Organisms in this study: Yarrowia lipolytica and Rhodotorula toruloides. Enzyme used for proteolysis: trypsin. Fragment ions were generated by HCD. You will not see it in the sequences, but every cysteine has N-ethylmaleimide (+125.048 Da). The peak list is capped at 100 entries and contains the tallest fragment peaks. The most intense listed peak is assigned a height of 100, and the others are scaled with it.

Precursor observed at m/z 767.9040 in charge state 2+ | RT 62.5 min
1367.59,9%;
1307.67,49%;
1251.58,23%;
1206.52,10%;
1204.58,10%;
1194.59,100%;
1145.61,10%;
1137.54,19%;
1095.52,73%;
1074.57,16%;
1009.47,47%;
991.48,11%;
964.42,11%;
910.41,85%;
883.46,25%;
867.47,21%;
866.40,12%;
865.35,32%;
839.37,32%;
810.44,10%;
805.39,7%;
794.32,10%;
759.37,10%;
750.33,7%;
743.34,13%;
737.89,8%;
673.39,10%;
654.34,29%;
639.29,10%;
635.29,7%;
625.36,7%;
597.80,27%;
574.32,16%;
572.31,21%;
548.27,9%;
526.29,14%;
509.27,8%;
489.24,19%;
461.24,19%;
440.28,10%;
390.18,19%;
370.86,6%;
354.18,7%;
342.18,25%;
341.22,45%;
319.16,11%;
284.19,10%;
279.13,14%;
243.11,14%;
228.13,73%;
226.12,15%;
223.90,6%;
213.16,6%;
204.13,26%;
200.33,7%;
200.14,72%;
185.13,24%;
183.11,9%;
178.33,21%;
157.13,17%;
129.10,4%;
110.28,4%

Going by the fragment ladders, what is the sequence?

The precursor m/z of 767.9040 at charge 2+ translates to a neutral mass of 1533.793 Da.

y ladder as read from the C-terminus, with water plus a proton (19.018) as the base:
y2 204.13: +185.11 = a gap (could be G + K, in either order)
y3 319.16: +115.03 = D
y5 461.24: +142.08 = a mass that would fit A + A
y6 574.32: +113.08 = L/I
y7 673.39: +99.07 = V
y8 810.44: +137.05 = H
y9 867.47: +57.03 = G
y10 1095.52: +228.05 = C(+125.05)
y11 1194.59: +99.07 = V
y12 1307.67: +113.08 = L/I
Taking the last y ion from MH+ leaves 227.13 = a gap (could be A + R, or L/I + N, or Q + V, in either order)

Start at 1.007 (a proton) and follow the b series from the N-terminus:
b2 228.13: +227.12 = a gap (could be A + R, or L/I + N, or Q + V, in either order)
b3 341.22: +113.09 = L/I
b4 440.28: +99.06 = V
b(n) 1074.57: +634.29 = a gap of unknown composition
b(n) 1145.61: +71.04 = A

b 1145.61 plus y 319.16 differs from the neutral mass plus two protons by 71.04 = A

These steps get as far as [227.12]LVCGHVLAAD[185.11], leaving the gaps open. Leu and Ile weigh the same, so both are written L.

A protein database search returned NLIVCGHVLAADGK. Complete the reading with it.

The gap of 227.12 is NL, calculated 227.127.
The gap of 185.11 is GK, calculated 185.116.
The peptide's calculated mass is 1533.797 Da.

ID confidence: high, 99%
Fragment assignments:
  1194.59 y11+
  228.13 b2+
  1095.52 y10+
  200.14 a2+
  1307.67 y12+
  341.22 b3+
  654.34 y12++
  597.80 y11++
  204.13 y2+
  185.13 internal LA
  867.47 y9+
  461.24 y5+
  157.13 internal LA-CO
  1074.57 b9+
  574.32 y6+
  319.16 y3+
  440.28 b4+
  810.44 y8+
  284.19 internal VLA
  673.39 y7+
  1145.61 b10+
  548.27 y10++
  213.16 internal IV
  129.10 y1-H2O+